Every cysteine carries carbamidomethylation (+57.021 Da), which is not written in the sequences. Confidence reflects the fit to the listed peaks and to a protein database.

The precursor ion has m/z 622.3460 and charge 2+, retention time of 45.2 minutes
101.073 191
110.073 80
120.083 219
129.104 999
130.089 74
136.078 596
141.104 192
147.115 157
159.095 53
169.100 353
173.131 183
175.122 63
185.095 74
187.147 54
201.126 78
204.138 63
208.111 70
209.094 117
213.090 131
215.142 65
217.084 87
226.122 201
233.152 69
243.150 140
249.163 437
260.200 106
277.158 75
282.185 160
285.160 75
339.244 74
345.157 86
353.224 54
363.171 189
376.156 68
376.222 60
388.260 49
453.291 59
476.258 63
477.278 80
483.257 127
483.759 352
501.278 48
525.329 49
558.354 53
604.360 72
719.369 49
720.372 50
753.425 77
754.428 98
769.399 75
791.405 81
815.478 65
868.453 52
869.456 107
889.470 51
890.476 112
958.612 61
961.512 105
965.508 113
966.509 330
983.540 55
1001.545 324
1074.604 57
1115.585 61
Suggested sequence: KNPLKWEDTL - 90%
Elemental formula: C57H90N14O17
Calculated mass: 1242.6608 Da
Precursor error: +13.3 ppm
Share of listed intensity explained: 15%
Bond coverage: 4 of 9
Measured neutral mass: 1242.677 Da
Stretches of unproven order: P3-L4, K5-D8, T9-L10
Fragment matches: Imm-W at 159.095, y2-18 at 215.142, b2-17 at 226.122, y2 at 233.152, b2 at 243.150, b5-18^2+ at 282.185, b4 at 453.291, y8^2+ at 501.278, y6 at 791.405, y8-18 at 983.540, y8 at 1001.545, y9 at 1115.585

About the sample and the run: Digestion was done with trypsin. Which instrument and fragmentation? Q Exactive HF-X and HCD.